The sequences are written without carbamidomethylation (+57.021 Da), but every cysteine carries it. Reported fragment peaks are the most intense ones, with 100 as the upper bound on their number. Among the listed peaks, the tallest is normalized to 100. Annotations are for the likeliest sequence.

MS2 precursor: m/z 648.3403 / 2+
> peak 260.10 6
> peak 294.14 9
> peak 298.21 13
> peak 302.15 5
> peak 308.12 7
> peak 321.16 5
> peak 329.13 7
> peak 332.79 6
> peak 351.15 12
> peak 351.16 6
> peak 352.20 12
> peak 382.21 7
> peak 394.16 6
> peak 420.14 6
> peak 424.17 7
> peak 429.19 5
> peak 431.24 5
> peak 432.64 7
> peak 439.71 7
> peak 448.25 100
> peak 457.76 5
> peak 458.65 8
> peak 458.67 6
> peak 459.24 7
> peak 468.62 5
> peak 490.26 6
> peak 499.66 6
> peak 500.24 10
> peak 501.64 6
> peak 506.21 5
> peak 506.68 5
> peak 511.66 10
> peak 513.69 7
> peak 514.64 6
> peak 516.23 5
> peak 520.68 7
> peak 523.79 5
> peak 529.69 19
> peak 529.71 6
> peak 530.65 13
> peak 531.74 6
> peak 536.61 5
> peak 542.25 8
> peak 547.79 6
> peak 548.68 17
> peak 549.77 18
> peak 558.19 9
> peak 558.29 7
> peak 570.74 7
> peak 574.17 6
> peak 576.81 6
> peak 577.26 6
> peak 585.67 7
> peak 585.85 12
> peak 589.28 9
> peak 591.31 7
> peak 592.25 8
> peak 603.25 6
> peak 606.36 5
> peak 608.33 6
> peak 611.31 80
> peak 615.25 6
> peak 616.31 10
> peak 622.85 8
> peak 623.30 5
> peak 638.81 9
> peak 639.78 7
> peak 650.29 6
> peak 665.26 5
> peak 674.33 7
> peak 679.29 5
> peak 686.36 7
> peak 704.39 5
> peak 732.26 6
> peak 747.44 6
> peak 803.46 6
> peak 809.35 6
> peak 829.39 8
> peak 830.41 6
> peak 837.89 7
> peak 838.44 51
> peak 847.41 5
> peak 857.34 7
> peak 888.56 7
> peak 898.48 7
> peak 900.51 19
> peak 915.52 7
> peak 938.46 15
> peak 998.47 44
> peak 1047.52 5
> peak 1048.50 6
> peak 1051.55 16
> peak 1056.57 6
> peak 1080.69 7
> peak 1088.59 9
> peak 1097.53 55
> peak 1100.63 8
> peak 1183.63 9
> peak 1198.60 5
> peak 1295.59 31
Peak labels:
448.25: y4
611.31: y5
838.44: y7
998.47: y8
1097.53: y9
298.21: b3
830.41: b7-H2O
302.15: internal PFG
Best candidate: VVVCNLYPFGK
Conf.: 0.99
Backbone bonds with an ion: 5 of 10; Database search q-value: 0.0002; Observed mass: 1294.666 Da; Order not fixed by the main ion series: N5-L6, P8-K11

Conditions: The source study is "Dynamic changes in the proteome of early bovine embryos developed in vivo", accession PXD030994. Sampled organism(s): Bos taurus. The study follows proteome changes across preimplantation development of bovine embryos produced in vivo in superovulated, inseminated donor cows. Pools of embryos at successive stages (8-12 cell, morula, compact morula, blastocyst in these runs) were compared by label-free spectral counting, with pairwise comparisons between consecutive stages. Conditions of this sample: strain: Holstein (donor dams); material: pooled embryos; setting: developed in vivo; time: 8-12 cell stage. enzyme=trypsin. Acquisition instrument: timsTOF Pro.